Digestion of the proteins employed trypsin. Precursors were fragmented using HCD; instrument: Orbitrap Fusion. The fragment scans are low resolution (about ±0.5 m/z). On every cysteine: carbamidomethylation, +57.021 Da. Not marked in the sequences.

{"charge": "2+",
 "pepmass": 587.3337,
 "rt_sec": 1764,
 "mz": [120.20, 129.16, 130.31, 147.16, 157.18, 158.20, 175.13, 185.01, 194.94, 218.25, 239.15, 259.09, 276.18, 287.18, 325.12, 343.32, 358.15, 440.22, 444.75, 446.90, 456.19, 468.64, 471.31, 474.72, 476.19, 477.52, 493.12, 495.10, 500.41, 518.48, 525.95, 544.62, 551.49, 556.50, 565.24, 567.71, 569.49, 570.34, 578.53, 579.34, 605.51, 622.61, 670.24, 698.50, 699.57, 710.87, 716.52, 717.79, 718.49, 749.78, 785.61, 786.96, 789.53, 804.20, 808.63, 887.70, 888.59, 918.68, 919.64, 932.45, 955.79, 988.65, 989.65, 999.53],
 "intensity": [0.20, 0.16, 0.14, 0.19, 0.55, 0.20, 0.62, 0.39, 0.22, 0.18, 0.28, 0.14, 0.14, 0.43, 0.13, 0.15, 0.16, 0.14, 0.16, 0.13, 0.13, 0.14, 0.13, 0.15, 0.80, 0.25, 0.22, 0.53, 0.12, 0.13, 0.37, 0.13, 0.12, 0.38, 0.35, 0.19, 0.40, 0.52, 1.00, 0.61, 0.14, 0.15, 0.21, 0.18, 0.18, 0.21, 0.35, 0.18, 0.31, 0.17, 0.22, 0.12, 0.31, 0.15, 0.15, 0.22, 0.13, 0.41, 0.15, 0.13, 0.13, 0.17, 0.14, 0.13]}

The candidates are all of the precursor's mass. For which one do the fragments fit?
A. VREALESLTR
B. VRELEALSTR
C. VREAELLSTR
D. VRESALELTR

A fits best. The matched b and y ions number 13 for A, 8 for B, 10 for C and 8 for D.

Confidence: confident, 99%
Identified fragments:
* 578.53 = p-H2O++
* 476.19 = y4
* 175.13 = y1
* 157.18 = y1-H2O
* 918.68 = y8
* 569.49 = b5
* 718.49 = y6
* 789.53 = y7
* 239.15 = b2-NH3
* 785.61 = b7
* 698.50 = b6
* 919.64 = y8 isotope
* 605.51 = y5
* 276.18 = y2
* 999.53 = b9
* 456.19 = b4
* 551.49 = b5-H2O